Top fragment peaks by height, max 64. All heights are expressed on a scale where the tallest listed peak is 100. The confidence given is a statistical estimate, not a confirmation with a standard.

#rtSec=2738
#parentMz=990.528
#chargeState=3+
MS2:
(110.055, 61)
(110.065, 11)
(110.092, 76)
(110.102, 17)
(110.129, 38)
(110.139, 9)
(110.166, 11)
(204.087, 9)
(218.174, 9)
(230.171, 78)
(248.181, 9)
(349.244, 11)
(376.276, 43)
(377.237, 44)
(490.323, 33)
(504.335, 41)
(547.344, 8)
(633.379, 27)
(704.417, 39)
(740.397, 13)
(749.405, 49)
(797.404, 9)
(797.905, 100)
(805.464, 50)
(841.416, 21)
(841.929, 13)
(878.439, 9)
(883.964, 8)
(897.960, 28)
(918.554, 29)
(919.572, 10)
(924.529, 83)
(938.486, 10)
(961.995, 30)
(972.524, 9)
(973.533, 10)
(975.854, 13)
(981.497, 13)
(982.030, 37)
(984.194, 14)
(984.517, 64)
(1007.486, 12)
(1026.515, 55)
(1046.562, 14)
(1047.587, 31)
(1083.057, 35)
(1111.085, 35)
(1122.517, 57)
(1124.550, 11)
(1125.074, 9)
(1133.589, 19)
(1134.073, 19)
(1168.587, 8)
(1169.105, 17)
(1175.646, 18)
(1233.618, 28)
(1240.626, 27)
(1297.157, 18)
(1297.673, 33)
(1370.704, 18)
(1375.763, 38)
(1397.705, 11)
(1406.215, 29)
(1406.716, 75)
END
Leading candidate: [+229.1629]-FLGSDEEDK[+229.1629]DSLQELTAEQK[+229.1629]
Confidence in the match: secure, 99%
Other contenders: none close
Formula: C120[13C]12H212N27[15N]3O46 | Calculated mass: 2968.5486 Da | Intensity explained: 70% | Cleavages seen: 19 of 19 | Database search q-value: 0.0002 | From protein: Nuclear pore complex protein Nup88 (Nup88, O08658) | Neutral mass: 2968.562 Da
Fragment assignments: cleaved tag = 230.171, a1 = 349.244, y1 = 376.276, b1 = 377.237, b2 = 490.323, y2 = 504.335, b3 = 547.344, y3 = 633.379, y4 = 704.417, b9++ = 740.397, b5 = 749.405, b10++ = 797.905, y5 = 805.464, b11++ = 841.416, b6 = 878.439, b12++ = 897.960, y6 = 918.554, y12++ = 924.529, b13++ = 961.995, y13-NH3++ = 973.533, y13++ = 982.030, p-H2O+++ = 984.517, b7 = 1007.486, b14++ = 1026.515, y14++ = 1046.562, y7 = 1047.587, b15++ = 1083.057, y15++ = 1111.085, b8 = 1122.517, b16-NH3++ = 1125.074, b16++ = 1133.589, y16++ = 1168.587, b17++ = 1169.105, y8 = 1175.646, b18++ = 1233.618, y18++ = 1240.626, y19++ = 1297.157, y10 = 1375.763

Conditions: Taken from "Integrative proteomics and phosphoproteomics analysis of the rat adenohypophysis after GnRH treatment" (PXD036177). The sample was taken from Rattus norvegicus. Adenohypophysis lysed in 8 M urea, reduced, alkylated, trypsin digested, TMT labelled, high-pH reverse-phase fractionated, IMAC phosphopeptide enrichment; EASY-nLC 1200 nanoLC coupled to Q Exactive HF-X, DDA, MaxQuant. The sample: material: adenohypophysis; multiplexed conditions: negative control and GnRH (gonadorelin) treated. Enzyme: trypsin. Peptides were fragmented with HCD.